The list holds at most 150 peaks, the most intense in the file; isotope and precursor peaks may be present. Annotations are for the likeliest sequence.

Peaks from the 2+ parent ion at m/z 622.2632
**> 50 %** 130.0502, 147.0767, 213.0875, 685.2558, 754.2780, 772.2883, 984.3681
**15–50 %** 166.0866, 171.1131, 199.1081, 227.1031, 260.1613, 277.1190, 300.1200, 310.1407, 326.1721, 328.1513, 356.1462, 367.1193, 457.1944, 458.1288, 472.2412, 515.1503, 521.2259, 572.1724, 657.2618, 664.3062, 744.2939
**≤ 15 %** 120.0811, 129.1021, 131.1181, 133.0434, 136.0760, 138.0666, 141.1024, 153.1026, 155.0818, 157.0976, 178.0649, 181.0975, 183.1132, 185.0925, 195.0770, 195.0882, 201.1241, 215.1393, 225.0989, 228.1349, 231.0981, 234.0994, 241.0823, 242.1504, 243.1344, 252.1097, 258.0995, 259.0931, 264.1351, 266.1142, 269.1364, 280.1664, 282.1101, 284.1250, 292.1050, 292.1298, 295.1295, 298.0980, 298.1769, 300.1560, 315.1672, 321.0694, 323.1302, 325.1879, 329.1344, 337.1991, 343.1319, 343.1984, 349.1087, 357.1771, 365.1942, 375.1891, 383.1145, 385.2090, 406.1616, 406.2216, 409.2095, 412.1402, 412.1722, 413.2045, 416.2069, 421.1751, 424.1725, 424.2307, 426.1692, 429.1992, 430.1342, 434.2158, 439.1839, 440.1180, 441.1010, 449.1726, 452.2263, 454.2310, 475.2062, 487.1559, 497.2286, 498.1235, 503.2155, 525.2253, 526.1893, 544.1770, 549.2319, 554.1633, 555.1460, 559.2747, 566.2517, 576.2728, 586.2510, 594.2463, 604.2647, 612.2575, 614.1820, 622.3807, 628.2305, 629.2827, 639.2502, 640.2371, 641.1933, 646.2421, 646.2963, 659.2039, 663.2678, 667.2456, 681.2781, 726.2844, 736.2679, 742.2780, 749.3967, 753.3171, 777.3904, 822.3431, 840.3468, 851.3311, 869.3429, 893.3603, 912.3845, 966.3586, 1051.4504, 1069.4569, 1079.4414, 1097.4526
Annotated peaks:
y1: 147.08
y2: 260.16
y3: 375.19
y4: 472.24
y5: 559.27
b2: 321.07
b3: 458.13
b4: 515.15
b5: 572.17
b6: 685.26
b6^2: 343.13
b7: 772.29
b8: 869.34
b9: 984.37
b10: 1097.45
b10^2: 549.23
y1-NH3: 130.05
y2-H2O: 242.15
y2-NH3: 243.13
y3-H2O: 357.18
y4-H2O: 454.23
b3-H2O: 440.12
b5-H2O: 554.16
b6-H2O: 667.25
b7-H2O: 754.28
b8-H2O: 851.33
b8-H2O^2: 426.17
b9-H2O: 966.36
b10-H2O: 1079.44
a1: 133.04
a3: 430.13
a4: 487.16
a5: 544.18
a6: 657.26
a7: 744.29
a10: 1069.46
int. SP-CO: 157.10
int. GL: 171.11
int. LS-H2O: 183.11
int. SP: 185.09
int. HG: 195.09
int. LS: 201.12
int. PD: 213.09
int. GGL: 228.13
int. HGG: 252.11
int. LSP-H2O: 280.17
int. SPD-H2O: 282.11
int. C(+57.02)H: 298.10
int. LSP: 298.18
int. SPD: 300.12
int. GGLS: 315.17
int. PDL: 326.17
int. HGGL: 365.19
int. C(+57.02)HGG: 412.14
int. LSPD: 413.20
Candidate: C(+57.02)C(+57.02)HGGLSPDLQ [confident, 99%]
PTMs: carbamidomethylation on C1 and carbamidomethylation on C2
Formula: C49H78N16O18S2
Calculated mass: 1242.5121 Da
Error: -0.2 ppm
Backbone bonds with an ion: 9 of 10
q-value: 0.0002
Specificity: one end was not made by the enzyme

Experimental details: The biological source of the sample is Caenorhabditis elegans. The sample: strain: syp-4::ha(ie29); gfp::cosa-1(meIs8); genotype: HA-tagged SYP-4, GFP-tagged COSA-1; material: meiotic nuclei from germline; time: young adult (48 hours after L1); medium: peptone-enriched nematode growth medium with E. coli OP50; treatment: bait: anti-HA antibody (SYP-4::HA); extract: anti-HA immunoprecipitation, in-gel digestion. The peptides result from digestion with chymotrypsin.